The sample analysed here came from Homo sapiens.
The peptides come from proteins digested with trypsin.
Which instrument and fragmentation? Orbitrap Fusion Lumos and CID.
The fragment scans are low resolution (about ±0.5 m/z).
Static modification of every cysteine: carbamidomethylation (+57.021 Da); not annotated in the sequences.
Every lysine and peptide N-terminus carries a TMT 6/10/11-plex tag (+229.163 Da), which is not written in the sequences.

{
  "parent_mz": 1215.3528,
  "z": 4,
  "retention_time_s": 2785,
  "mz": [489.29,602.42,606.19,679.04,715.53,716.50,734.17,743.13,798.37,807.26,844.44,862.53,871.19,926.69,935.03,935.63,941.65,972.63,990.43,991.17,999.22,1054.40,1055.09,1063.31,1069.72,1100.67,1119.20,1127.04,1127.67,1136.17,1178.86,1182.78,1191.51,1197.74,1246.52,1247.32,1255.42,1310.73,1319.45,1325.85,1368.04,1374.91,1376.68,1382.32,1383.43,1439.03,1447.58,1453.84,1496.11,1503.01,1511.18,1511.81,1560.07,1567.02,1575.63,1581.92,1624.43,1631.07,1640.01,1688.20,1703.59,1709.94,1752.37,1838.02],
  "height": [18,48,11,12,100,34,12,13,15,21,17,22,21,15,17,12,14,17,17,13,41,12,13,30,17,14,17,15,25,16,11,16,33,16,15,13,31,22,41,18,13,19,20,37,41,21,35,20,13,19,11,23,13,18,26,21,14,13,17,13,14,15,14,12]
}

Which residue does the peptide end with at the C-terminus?
Arginine, i.e. R.

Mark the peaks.
489.29 [b3] | 602.42 [b4] | 679.04 [y10 2+] | 715.53 [b5] | 743.13 [y11 2+] | 844.44 [y6] | 871.19 [y13 2+] | 935.03 [y14 2+] | 941.65 [b7] | 972.63 [y7] | 999.22 [y15 2+] | 1063.31 [y16 2+] | 1069.72 [b8] | 1100.67 [y8] | 1136.17 [y26 3+] | 1178.86 [y27 3+] | 1191.51 [y18 2+] | 1197.74 [b9] | 1255.42 [y19 2+] | 1319.45 [y20 2+] | 1325.85 [b10] | 1368.04 [b21 2+] | 1382.32 [y32 3+] | 1383.43 [y21 2+] | 1447.58 [y22 2+] | 1453.84 [b11] | 1496.11 [b23 2+] | 1511.18 [y23 2+] | 1560.07 [b24 2+] | 1575.63 [y24 2+] | 1581.92 [b12] | 1688.20 [b26 2+] | 1703.59 [y26 2+] | 1709.94 [b13] | 1838.02 [b14]

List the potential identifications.
STAILPEQQQQQQQQQQQQQQQQQQQQQQQQQQYHIR
Posterior probability: 99%